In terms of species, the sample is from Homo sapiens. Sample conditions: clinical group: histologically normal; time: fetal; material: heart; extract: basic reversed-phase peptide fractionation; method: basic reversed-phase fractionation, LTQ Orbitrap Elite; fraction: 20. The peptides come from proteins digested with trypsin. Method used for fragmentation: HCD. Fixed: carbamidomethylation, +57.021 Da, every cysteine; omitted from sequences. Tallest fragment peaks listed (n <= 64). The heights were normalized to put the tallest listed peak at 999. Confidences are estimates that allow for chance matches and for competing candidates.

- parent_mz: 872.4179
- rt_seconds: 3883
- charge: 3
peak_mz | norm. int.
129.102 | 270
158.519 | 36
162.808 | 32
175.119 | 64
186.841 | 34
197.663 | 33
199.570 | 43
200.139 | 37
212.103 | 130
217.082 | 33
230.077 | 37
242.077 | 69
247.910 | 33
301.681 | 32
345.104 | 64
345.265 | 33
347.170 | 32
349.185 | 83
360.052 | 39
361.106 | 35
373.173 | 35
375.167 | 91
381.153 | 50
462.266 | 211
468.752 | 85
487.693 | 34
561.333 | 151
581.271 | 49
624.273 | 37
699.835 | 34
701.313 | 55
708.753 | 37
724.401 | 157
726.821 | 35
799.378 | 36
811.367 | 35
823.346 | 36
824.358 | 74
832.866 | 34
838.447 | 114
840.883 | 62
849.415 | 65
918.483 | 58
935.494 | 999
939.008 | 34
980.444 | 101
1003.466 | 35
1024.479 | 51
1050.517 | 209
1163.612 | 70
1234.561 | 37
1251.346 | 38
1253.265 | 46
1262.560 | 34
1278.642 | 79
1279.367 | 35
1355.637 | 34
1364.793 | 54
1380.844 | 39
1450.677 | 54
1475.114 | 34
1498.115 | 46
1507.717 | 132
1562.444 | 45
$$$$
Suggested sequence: [+43.0058]-TDLNHENLKGGDDLDPNYVLSSR
Confidence: 0.99
Mass error: +2.3 ppm | Share of listed intensity explained: 62% | Stretches of unproven order: T1-L3, N4-H5, E6-L8, G11-D12
Identified fragments:
175.119	y1 +R
349.185	y3 +SS
462.266	y4 +L
561.333	y5 +V
724.401	y6 +Y
838.447	y7 +N
935.494	y8 +P
1050.517	y9 +D
1163.612	y10 +L
1278.642	y11 +D
1450.677	y13 +GD
1507.717	y14 +G
373.173	b3 +[+43.0058]-TDL
624.273	b5 +NH
980.444	b8 +ENL
726.821	b13++
840.883	b15++ +LD
918.483	y8-NH3
242.077	b2-H2O
212.103	int(PN)
230.077	int(GGD)
345.104	int(GGDD)
375.167	int(PNY)
381.153	int(NHE)